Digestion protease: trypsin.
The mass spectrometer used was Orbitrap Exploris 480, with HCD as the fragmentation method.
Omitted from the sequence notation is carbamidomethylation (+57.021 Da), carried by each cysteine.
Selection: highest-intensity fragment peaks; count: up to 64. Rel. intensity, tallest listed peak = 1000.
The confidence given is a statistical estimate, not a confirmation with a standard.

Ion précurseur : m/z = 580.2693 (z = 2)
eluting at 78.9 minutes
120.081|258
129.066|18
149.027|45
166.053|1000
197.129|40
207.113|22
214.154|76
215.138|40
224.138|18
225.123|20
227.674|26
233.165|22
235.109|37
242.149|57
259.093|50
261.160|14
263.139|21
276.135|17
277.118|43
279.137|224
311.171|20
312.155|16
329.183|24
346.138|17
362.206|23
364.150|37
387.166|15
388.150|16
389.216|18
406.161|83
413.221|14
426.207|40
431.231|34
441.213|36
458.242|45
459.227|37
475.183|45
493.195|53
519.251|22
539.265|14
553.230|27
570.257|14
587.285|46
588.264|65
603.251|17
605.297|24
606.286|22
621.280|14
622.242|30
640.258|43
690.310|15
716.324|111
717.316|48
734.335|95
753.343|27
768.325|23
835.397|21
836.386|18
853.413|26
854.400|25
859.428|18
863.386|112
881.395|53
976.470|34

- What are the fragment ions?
  166.05 [y1], 279.14 [y2], 426.21 [y3], 242.15 [b2], 329.18 [b3], 605.30 [b5], 734.34 [b6], 881.40 [b7], 215.14 [y2-64], 362.21 [y3-64], 224.14 [b2-18], 225.12 [b2-17], 311.17 [b3-18], 312.16 [b3-17], 458.24 [b4-18], 459.23 [b4-17], 587.29 [b5-18], 588.26 [b5-17], 716.32 [b6-18], 717.32 [b6-17], 863.39 [b7-18], 976.47 [b8-18], 214.15 [a2], 853.41 [a7], 207.11 [internal SF-28], 233.17 [internal FI-28], 235.11 [internal SF], 259.09 [internal EE], 261.16 [internal FI], 277.12 [internal FE], 346.14 [internal SFE-18], 364.15 [internal SFE], 388.15 [internal FEE-18], 406.16 [internal FEE], 493.20 [internal SFEE], 553.23 [internal FEEF], 120.08 [imm. F]

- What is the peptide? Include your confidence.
  QLSFEEFIM[Oxidation]
Confidence: 99%